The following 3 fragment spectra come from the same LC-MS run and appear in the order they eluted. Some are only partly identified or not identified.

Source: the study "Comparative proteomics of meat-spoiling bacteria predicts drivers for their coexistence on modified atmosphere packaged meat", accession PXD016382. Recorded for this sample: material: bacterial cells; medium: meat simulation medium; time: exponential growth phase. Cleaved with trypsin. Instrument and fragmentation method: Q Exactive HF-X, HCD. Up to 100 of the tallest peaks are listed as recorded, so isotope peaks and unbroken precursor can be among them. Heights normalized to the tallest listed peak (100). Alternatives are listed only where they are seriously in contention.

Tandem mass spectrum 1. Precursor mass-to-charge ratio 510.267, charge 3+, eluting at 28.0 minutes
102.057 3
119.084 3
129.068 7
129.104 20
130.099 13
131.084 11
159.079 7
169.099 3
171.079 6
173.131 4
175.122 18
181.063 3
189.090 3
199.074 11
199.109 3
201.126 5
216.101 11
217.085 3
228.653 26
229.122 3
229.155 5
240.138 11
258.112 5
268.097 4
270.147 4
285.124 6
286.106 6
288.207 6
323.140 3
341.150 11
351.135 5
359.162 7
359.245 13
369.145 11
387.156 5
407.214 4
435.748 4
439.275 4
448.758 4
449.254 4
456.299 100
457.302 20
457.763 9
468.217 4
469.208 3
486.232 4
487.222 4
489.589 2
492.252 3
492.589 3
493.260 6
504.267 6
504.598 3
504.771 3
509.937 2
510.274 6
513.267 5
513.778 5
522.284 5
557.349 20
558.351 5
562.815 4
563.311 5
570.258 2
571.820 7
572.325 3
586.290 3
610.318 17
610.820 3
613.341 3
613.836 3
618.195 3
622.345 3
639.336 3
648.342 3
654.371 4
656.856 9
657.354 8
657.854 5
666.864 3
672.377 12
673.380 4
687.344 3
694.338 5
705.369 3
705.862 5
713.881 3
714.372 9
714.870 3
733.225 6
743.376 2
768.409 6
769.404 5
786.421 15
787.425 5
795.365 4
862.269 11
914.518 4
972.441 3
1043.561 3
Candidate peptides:
#1 TN(-nh3)STVEKNDTPAIR (65%)
Assignments:
* 102.057 = imm E
* 169.099 = int(PA)
* 171.079 = a2
* 173.131 = int(TV-CO)
* 175.122 = y1
* 181.063 = b2-H2O
* 189.090 = int(ST)
* 199.074 = b2
* 199.109 = int(TP)
* 201.126 = int(TV)
* 217.085 = int(DT)
* 228.653 = y4++
* 229.122 = int(VE)
* 229.155 = y4++ isotope
* 258.112 = a3
* 268.097 = b3-H2O
* 270.147 = int(TPA)
* 286.106 = b3
* 288.207 = y2
* 359.162 = a4
* 359.245 = y3
* 369.145 = b4-H2O
* 387.156 = b4
* 439.275 = y4-NH3
* 448.758 = y8-H2O++
* 449.254 = y8-NH3++
* 456.299 = y4
* 457.302 = y4 isotope
* 457.763 = y8++
* 468.217 = b5-H2O
* 487.222 = int(EKND)
* 504.267 = prec-H2O+++
* 504.598 = prec-H2O+++ isotope
* 522.284 = y9++
* 557.349 = y5
* 558.351 = y5 isotope
* 562.815 = y10-H2O++
* 563.311 = y10-NH3++
* 571.820 = y10++
* 572.325 = y10++ isotope
* 613.341 = y11-H2O++
* 613.836 = y11-NH3++
* 622.345 = y11++
* 654.371 = y6-H2O
* 656.856 = y12-H2O++
* 657.354 = y12-H2O++ isotope
* 657.854 = y12-H2O++ 2nd isotope
* 672.377 = y6
* 673.380 = y6 isotope
* 705.369 = y13-H2O++
* 705.862 = y13-NH3++
* 714.372 = y13++
* 714.870 = y13++ isotope
* 768.409 = y7-H2O
* 786.421 = y7
* 787.425 = y7 isotope
* 914.518 = y8
* 972.441 = b9
* 1043.561 = y9

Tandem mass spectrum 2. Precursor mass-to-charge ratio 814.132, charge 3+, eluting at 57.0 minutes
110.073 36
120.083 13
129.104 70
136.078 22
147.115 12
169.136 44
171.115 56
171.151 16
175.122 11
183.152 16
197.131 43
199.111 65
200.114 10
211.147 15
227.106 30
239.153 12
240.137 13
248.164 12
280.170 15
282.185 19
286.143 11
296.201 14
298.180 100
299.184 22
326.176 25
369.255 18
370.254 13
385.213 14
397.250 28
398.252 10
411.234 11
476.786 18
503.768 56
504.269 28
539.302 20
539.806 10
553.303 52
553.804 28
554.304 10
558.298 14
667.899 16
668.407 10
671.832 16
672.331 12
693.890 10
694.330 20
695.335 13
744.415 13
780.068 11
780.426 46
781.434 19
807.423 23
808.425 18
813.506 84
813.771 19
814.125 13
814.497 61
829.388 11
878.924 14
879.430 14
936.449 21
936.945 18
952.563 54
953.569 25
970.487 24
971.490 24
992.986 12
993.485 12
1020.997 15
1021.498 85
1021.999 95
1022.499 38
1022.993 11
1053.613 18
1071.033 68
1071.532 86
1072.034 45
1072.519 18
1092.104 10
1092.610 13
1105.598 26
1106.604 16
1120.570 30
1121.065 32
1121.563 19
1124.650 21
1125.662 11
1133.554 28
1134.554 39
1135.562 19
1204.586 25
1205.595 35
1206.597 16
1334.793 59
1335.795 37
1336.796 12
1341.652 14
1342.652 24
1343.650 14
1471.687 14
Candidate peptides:
#1 KQIAAMHPEVPLATPALLFYTK via the M+1 peak (99%)
Mods: none; Monoisotopic mass: 2438.3396 Da
Assignments:
* 110.073 = imm H
* 120.083 = imm F
* 129.104 = y1-H2O
* 136.078 = imm Y
* 147.115 = y1
* 239.153 = b2-H2O
* 240.137 = b2-NH3
* 248.164 = y2
* 282.185 = int(PLA)
* 326.176 = int(PEV)
* 370.254 = b3
* 411.234 = y3
* 476.786 = y8++
* 503.768 = b9++
* 504.269 = b9++ isotope
* 553.303 = b10++
* 553.804 = b10++ isotope
* 554.304 = b10++ 2nd isotope
* 558.298 = y4
* 667.899 = y12++
* 668.407 = y12++ isotope
* 693.890 = b13++
* 744.415 = b14++
* 780.426 = b7
* 781.434 = b7 isotope
* 952.563 = y8
* 953.569 = y8 isotope
* 1053.613 = y9
* 1092.104 = y20++
* 1092.610 = y20++ isotope
* 1105.598 = b10
* 1106.604 = b10 isotope
* 1124.650 = y10
* 1125.662 = y10 isotope
* 1334.793 = y12
* 1335.795 = y12 isotope
* 1336.796 = y12 2nd isotope

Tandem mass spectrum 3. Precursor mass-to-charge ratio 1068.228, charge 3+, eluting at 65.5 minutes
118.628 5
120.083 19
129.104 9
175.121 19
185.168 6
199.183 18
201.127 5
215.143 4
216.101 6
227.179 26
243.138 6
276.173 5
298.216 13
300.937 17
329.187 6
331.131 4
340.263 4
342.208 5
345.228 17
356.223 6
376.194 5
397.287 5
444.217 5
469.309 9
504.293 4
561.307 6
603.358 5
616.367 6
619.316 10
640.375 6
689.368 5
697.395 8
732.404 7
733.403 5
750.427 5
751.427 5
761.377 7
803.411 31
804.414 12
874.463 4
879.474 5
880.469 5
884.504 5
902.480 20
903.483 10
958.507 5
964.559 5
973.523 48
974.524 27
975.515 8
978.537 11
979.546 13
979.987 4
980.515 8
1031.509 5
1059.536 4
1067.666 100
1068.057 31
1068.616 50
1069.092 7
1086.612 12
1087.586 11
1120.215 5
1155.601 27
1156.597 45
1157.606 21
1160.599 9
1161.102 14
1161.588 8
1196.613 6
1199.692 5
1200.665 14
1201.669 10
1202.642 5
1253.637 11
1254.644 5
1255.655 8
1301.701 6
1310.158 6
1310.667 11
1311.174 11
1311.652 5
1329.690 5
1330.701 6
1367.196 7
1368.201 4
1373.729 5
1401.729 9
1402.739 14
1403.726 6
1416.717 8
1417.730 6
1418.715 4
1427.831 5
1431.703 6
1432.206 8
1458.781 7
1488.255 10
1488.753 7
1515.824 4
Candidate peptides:
#1 IIAVDQGPGIENMADFLSENIAVNQTDGIR via the M+2 peak (85%)
Mods: none; Monoisotopic mass: 3199.5819 Da
Assignments:
* 120.083 = imm F
* 175.121 = y1
* 199.183 = a2
* 227.179 = b2
* 298.216 = b3
* 331.131 = int(SEN)
* 345.228 = y3
* 376.194 = int(DFL)
* 397.287 = b4
* 444.217 = int(LSEN)
* 561.307 = y5
* 640.375 = b6
* 689.368 = y6
* 697.395 = b7
* 803.411 = y7
* 804.414 = y7 isotope
* 902.480 = y8
* 903.483 = y8 isotope
* 964.559 = b10
* 973.523 = y9
* 974.524 = y9 isotope
* 1086.612 = y10
* 1329.690 = y12
* 1330.701 = y12 isotope
* 1416.717 = y13
* 1417.730 = y13 isotope